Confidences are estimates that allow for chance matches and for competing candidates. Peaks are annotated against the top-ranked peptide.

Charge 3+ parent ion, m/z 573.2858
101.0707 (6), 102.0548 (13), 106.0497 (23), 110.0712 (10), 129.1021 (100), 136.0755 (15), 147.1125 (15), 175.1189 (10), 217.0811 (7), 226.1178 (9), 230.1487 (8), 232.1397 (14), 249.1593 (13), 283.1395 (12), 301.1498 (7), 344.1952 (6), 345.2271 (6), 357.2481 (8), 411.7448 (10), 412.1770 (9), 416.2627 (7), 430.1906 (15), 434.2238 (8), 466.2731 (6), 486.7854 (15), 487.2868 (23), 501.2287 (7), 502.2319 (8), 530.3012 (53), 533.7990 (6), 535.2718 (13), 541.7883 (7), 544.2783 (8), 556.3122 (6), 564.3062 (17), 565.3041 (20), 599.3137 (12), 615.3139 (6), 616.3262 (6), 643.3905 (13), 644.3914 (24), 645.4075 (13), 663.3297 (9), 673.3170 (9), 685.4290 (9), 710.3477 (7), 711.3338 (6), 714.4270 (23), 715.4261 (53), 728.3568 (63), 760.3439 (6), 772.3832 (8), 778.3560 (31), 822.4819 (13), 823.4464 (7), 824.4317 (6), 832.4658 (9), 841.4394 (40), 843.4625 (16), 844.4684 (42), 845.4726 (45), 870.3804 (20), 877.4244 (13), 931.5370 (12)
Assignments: y1 +S 106.0497, y4 +KAE 434.2238, y5 +T 535.2718, y6 +Q 663.3297, y7 +D 778.3560, y8 +V 877.4244, b3 +KNT 344.1952, b6 +PSA 599.3137, b7 +E 728.3568, b8 +I 841.4394, y2-H2O 217.0811, y7-H2O 760.3439, b2-NH3 226.1178, b7-H2O 710.3477, b7-NH3 711.3338, immonium Q 101.0707, immonium E 102.0548
Candidate: KNTPSAEIVDQTKAES 90%
PTMs: none | Formula: C71H120N20O29 | Calculated mass: 1716.8530 Da | Backbone bonds with an ion: 9 of 15 | Observed mass: 1716.836 Da

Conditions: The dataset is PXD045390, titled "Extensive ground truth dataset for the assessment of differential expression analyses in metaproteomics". Proteolysis was carried out with trypsin. Spectra were acquired by HCD fragmentation; the instrument was Orbitrap Exploris 480.